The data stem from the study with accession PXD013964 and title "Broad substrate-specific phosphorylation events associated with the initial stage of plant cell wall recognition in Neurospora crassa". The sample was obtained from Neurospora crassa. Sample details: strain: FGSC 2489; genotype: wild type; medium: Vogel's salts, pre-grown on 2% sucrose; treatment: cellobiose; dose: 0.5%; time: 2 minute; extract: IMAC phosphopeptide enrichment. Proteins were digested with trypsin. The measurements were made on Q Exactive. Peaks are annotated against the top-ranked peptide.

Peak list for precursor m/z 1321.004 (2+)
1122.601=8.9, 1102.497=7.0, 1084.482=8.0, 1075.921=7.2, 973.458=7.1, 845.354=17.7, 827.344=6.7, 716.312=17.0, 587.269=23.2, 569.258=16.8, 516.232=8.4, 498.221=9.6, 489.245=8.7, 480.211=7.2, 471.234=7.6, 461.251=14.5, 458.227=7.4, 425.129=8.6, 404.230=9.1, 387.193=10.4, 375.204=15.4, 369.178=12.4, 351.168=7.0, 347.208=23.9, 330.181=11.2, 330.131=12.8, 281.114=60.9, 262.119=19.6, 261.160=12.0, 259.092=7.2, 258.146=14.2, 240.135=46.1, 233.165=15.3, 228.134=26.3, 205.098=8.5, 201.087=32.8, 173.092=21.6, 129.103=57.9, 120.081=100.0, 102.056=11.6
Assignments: y2 = 281.11, b2 = 201.09, b3 = 330.13, b4 = 458.23, b5 = 587.27, b6 = 716.31, b7 = 845.35, b8 = 973.46, b9 = 1102.50, b5-18 = 569.26, b7-18 = 827.34, b9-18 = 1084.48, a2 = 173.09, int GF = 205.10, int GGL = 228.13, int LF-28 = 233.17, int EK-18 = 240.14, int EK = 258.15, int EE = 259.09, int LF = 261.16, int GGF = 262.12, int FGGL = 375.20, int EEKE = 516.23, imm. E = 102.06, imm. F = 120.08
Peptide call: AEEKEEEKEES(ph)DEDDGGFGGLFD, fairly confident
PTMs: phosphorylation on S11; Elemental formula: C106H154N25O52P; Bond coverage: 9 of 22; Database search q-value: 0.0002; From protein: Large ribosomal subunit protein uL10 (p0, Q96TJ5); Location: 291-313; Measured neutral mass: 2639.993 Da